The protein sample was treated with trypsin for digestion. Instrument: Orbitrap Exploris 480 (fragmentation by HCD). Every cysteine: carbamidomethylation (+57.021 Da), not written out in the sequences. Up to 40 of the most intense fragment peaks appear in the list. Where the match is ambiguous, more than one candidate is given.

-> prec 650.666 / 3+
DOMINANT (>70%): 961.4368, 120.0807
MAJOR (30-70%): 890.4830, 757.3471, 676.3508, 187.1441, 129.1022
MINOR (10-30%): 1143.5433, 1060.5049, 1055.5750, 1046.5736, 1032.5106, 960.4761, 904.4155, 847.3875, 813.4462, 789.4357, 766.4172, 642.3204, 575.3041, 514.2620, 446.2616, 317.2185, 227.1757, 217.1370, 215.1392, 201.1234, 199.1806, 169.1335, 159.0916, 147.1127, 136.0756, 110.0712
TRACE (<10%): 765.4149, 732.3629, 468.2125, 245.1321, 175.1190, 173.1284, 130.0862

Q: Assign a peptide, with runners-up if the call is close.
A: DRIEQDFGVTITEEGIK
Estimated probability: 99%

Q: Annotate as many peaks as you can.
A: 120.08 is immonium F, 129.10 is y1-H2O, 130.09 is y1-NH3, 147.11 is y1, 173.13 is int VT-CO, 187.14 is int TI-CO, 201.12 is int VT, 215.14 is int TI, 317.22 is y3, 446.26 is y4, 514.26 is b4, 575.30 is y5, 642.32 is b5, 676.35 is y6, 757.35 is b6, 789.44 is y7, 890.48 is y8, 904.42 is b7, 961.44 is b8, 1032.51 is a9, 1046.57 is y10, 1060.50 is b9, 1143.54 is b10-H2O

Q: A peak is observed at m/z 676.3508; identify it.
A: At m/z 676.3508: y6, corresponding to the last 6 residues (TEEGIK), charge 1+.

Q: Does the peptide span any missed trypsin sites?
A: Yes: after R2 (1 in all).

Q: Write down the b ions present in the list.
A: b4, b5, b6, b7, b8 and b9.

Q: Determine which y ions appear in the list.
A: y1, y3, y4, y5, y6, y7, y8 and y10.